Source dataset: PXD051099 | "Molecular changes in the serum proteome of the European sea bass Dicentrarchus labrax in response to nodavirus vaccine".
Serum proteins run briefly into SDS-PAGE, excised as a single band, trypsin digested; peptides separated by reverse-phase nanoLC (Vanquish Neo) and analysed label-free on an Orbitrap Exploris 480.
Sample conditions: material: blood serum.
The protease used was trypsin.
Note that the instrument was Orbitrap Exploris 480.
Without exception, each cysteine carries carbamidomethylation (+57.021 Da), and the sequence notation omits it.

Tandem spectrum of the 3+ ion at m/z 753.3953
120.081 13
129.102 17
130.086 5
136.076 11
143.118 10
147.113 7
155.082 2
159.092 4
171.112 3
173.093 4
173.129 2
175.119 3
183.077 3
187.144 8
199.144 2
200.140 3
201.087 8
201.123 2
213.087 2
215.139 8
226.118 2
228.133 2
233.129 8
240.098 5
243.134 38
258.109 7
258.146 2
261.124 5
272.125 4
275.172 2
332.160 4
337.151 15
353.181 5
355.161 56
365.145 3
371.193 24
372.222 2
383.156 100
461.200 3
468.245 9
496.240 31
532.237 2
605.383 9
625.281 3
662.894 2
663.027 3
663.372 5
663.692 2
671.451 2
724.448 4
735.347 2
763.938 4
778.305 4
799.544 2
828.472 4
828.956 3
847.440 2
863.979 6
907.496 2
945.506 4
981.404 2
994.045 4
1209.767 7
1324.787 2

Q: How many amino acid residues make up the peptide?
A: A total of 21 residues.

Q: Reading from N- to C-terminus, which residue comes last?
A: K, that is, lysine.

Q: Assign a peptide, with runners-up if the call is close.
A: EAAPYAEAMDPEALKAVLLQK (very high, 99%)

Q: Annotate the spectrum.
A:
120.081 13 ?
129.102 17 y1-H2O
130.086 5 y1-NH3
136.076 11 immonium Y
143.118 10 ?
147.113 7 y1
155.082 2 ?
159.092 4 ?
171.112 3 ?
173.093 4 a2
173.129 2 ?
175.119 3 ?
183.077 3 b2-H2O
187.144 8 ?
199.144 2 ?
200.140 3 ?
201.087 8 b2
201.123 2 ?
213.087 2 ?
215.139 8 ?
226.118 2 ?
228.133 2 ?
233.129 8 ?
240.098 5 ?
243.134 38 ?
258.109 7 ?
258.146 2 y2-NH3
261.124 5 ?
272.125 4 b3
275.172 2 y2
332.160 4 ?
337.151 15 ?
353.181 5 ?
355.161 56 ?
365.145 3 ?
371.193 24 ?
372.222 2 ?
383.156 100 ?
461.200 3 ?
468.245 9 ?
496.240 31 ?
532.237 2 b5
605.383 9 y11 2+
625.281 3 ?
662.894 2 y12 2+
663.027 3 y18 3+
663.372 5 ?
663.692 2 ?
671.451 2 y6
724.448 4 ?
735.347 2 ?
763.938 4 y14 2+
778.305 4 ?
799.544 2 y7
828.472 4 ?
828.956 3 ?
847.440 2 ?
863.979 6 y16 2+
907.496 2 ?
945.506 4 y17 2+
981.404 2 ?
994.045 4 y18 2+
1209.767 7 y11
1324.787 2 y12